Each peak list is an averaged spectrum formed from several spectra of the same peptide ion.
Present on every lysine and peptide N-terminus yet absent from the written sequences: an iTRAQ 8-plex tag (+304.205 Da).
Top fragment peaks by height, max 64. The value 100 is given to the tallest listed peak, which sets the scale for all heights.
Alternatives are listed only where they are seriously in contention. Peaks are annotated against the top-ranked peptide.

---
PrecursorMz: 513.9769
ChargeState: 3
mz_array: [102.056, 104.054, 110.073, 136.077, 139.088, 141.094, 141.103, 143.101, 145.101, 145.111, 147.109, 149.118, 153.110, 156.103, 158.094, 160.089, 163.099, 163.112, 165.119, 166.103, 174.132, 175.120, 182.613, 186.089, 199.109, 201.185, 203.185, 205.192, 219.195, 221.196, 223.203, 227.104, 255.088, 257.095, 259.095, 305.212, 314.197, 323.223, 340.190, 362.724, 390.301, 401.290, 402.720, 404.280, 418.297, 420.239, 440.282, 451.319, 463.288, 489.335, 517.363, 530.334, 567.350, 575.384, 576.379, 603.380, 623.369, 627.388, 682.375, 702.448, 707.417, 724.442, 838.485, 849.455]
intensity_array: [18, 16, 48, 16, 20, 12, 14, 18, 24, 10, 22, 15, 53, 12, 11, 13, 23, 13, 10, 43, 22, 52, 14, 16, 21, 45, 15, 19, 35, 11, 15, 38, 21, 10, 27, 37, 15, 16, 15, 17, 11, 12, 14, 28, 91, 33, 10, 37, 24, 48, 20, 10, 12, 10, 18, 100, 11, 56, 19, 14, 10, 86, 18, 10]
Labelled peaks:
175.12,y1+ +R
401.29,y3+ +LL
530.33,y4+ +E
627.39,y5+ +P
314.20,y5++
724.44,y6+ +P
362.72,y6++
838.49,y7+ +N
418.30,b1+ +L
489.34,b2+ +A
603.38,b3+ +N
702.45,b4+ +V
158.09,y1-NH3+
707.42,y6-NH3+
390.30,a1+
575.38,a3+
340.19,internal PEL
102.06,E immonium
305.21,whole tag
Sequence: LANVNPPELLR [high]
Monoisotopic mass: 1538.9087 Da; Source protein: Putative acyl-CoA dehydrogenase AidB (aidB, P33224); Position in protein: 61-71; Organism: Escherichia coli

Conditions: The sample comes from Escherichia coli. Acquired with HCD fragmentation.